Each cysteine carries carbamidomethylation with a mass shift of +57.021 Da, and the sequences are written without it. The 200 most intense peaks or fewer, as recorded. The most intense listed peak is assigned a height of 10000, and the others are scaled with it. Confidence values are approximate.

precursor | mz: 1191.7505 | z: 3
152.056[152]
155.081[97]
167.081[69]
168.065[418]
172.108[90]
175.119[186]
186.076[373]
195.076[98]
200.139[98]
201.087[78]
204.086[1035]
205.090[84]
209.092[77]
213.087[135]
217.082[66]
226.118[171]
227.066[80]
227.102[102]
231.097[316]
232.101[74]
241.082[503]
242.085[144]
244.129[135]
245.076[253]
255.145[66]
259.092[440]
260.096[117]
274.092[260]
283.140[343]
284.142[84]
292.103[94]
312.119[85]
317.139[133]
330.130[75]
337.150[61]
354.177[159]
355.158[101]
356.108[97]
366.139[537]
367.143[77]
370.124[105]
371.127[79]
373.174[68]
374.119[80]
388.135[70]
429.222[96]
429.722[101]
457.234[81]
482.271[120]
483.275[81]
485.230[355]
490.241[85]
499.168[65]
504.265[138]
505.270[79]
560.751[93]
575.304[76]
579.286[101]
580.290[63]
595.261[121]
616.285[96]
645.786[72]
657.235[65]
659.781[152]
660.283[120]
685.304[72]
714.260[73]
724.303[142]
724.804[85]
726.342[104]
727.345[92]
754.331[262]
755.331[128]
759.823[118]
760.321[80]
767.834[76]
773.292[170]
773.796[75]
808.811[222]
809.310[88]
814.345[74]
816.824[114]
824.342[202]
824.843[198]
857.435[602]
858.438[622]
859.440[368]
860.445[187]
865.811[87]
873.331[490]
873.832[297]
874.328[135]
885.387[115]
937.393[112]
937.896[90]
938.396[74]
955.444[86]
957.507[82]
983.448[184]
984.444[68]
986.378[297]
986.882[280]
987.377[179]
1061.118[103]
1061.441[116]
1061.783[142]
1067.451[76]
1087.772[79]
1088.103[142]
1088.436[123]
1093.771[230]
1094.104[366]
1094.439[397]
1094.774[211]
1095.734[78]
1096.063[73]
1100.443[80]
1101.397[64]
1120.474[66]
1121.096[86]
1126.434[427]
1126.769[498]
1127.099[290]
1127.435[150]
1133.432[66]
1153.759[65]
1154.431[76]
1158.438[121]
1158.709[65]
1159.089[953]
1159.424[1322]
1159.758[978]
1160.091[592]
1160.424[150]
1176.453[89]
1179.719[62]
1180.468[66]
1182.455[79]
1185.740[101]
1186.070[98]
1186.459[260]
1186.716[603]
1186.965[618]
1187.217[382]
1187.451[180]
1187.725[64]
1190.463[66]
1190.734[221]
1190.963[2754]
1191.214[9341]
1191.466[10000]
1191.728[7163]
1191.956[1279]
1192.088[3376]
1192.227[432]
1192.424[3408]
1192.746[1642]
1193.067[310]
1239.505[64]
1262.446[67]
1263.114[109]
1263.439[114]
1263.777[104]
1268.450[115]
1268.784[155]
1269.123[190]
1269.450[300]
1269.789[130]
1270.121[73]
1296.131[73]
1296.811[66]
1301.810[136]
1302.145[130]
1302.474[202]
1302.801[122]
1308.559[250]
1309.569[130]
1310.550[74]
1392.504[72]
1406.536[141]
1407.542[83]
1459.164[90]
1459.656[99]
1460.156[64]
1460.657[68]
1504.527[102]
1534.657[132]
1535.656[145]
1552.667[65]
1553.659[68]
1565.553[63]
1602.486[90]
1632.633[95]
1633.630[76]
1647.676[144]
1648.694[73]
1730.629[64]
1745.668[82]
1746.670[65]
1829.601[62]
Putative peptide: RCPAPGDTQHS(ph)EEAEPEPS(ph)QEAES(ph)GS(ph)WER (very strong, 98%)
Chemical formula: C132H201N41O66P4S | Error: -0.2 ppm | Intensity explained: 14% | Backbone bonds with an ion: 12 of 28
Marked peaks: [(175.12, "y1"), (490.24, "y3"), (657.24, "y4"), (714.26, "y5"), (1602.49, "y12"), (317.14, "b2"), (485.23, "b4"), (754.33, "b7"), (560.75, "b10^2"), (773.29, "b13^2"), (808.81, "b14^2"), (1745.67, "b15"), (873.33, "b15^2"), (986.38, "b17^2"), (616.29, "y5-H3PO4"), (1504.53, "y12-H3PO4"), (865.81, "y14-H3PO4^2"), (595.26, "b11-H3PO4^2"), (659.78, "b12-H3PO4^2"), (724.30, "b13-H3PO4^2"), (759.82, "b14-H3PO4^2"), (1647.68, "b15-H3PO4"), (824.34, "b15-H3PO4^2"), (937.39, "b17-H3PO4^2"), (457.23, "a4"), (1159.09, "prec-H3PO4^3"), (1185.74, "prec-H2O^3"), (226.12, "internal-APG"), (312.12, "internal-EEA-H2O"), (330.13, "internal-EEA"), (660.28, "b12-H3PO4^2 isotope"), (724.80, "b13-H3PO4^2 isotope"), (755.33, "b7 isotope"), (760.32, "b14-H3PO4^2 isotope"), (773.80, "b13^2 isotope"), (809.31, "b14^2 isotope"), (824.84, "b15-H3PO4^2 isotope"), (873.83, "b15^2 isotope"), (874.33, "b15^2 2nd isotope"), (937.90, "b17-H3PO4^2 isotope"), (938.40, "b17-H3PO4^2 2nd isotope"), (986.88, "b17^2 isotope"), (987.38, "b17^2 2nd isotope"), (1159.42, "prec-H3PO4^3 isotope"), (1159.76, "prec-H3PO4^3 2nd isotope"), (1160.09, "prec-H3PO4^3 3rd isotope"), (1186.07, "prec-H2O^3 isotope"), (1746.67, "b15 isotope")]

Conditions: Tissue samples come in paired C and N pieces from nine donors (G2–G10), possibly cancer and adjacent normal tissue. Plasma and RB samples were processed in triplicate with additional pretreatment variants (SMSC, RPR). The proteins were cleaved with trypsin. The method of fragmentation was HCD.